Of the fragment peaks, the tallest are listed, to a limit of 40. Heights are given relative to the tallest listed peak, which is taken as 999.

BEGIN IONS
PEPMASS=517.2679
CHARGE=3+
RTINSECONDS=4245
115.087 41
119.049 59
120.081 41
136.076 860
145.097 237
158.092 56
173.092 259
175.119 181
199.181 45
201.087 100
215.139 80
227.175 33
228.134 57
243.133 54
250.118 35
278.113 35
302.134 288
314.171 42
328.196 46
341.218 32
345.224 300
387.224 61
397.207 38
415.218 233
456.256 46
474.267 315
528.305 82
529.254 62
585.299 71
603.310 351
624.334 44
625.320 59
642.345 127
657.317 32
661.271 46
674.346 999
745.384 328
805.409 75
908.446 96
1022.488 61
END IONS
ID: TAEIINYAAEEGLR, 0.99
Modifications: none
Molecular formula: C67H108N18O24
Calculated mass: 1548.7784 Da
Error: +2.2 ppm
Explained intensity: 96%
Backbone bonds with an ion: 11 of 13
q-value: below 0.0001
Source protein: NADP-dependent glyceraldehyde-3-phosphate dehydrogenase (gapN, Q59931)
Observed mass: 1548.782 Da
Residues whose order the peaks leave open: T1-A2, G12-L13
Ions assigned: imm Y = 136.076, a2 = 145.097, y1-NH3 = 158.092, b2 = 173.092, y1 = 175.119, internal-II-CO = 199.181, internal-AE = 201.087, internal-EI-CO = 215.139, internal-II = 227.175, internal-IN = 228.134, internal-EI = 243.133, internal-NY-CO = 250.118, internal-NY = 278.113, b3 = 302.134, internal-AEI = 314.171, y3-NH3 = 328.196, internal-IIN = 341.218, y3 = 345.224, a4 = 387.224, b4-H2O = 397.207, b4 = 415.218, y4-H2O = 456.256, y4 = 474.267, b5 = 528.305, y5-H2O = 585.299, y5 = 603.310, b6-H2O = 624.334, b6-NH3 = 625.320, b6 = 642.345, y6-NH3 = 657.317, y6 = 674.346, y7 = 745.384, b7 = 805.409, y8 = 908.446, y9 = 1022.488

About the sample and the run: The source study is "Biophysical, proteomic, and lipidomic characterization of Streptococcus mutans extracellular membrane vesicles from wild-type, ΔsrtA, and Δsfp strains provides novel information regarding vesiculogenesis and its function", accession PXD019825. Sampled organism(s): Streptococcus mutans serotype C. Recorded for this sample: material: cytoplasmic membrane; medium: Terleckyj defined medium; genotype: srtA deletion. Proteins were digested with trypsin. Data acquired on Q Exactive HF.